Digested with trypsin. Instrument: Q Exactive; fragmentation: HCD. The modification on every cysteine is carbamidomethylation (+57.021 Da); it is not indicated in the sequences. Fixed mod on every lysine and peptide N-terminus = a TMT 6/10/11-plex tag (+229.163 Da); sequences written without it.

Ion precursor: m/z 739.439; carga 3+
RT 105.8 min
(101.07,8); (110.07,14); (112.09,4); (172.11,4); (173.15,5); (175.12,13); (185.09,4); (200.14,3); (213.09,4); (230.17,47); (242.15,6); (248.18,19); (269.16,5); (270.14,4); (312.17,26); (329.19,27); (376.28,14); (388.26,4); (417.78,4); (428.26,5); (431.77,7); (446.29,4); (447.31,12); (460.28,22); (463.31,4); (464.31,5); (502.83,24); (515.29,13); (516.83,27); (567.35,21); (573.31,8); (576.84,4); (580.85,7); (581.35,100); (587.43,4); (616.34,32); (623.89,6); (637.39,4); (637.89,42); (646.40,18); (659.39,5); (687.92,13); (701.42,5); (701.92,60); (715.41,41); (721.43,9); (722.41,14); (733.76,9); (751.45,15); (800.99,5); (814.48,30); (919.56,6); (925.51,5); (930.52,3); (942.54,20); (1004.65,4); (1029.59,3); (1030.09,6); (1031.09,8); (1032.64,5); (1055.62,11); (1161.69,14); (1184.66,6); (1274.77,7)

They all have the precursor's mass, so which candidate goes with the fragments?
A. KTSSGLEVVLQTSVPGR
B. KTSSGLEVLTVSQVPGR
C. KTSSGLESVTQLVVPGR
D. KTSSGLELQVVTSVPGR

D, peptide KTSSGLELQVVTSVPGR. Series b and y, matched ions: 17 for A, 14 for B, 14 for C and 24 for D.

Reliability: almost certain, 99%
Identified fragments: imm Q = 101.07, imm R-NH3 = 112.09, y1 = 175.12, tag ion = 230.17, int. LQ = 242.15, y3-NH3 = 312.17, y3 = 329.19, b3++ = 388.26, y4 = 428.26, b4++ = 431.77, b5++ = 460.28, y5 = 515.29, b6++ = 516.83, b7++ = 581.35, b1 = 587.43, y6 = 616.34, b8++ = 637.89, b9++ = 701.92, y7 = 715.41, precursor-NH3+++ = 733.76, b10++ = 751.45, b11++ = 800.99, y8 = 814.48, b5 = 919.56, y9-NH3 = 925.51, y9 = 942.54, a6 = 1004.65, b6 = 1032.64, y10 = 1055.62, b7 = 1161.69, y11 = 1184.66, b8 = 1274.77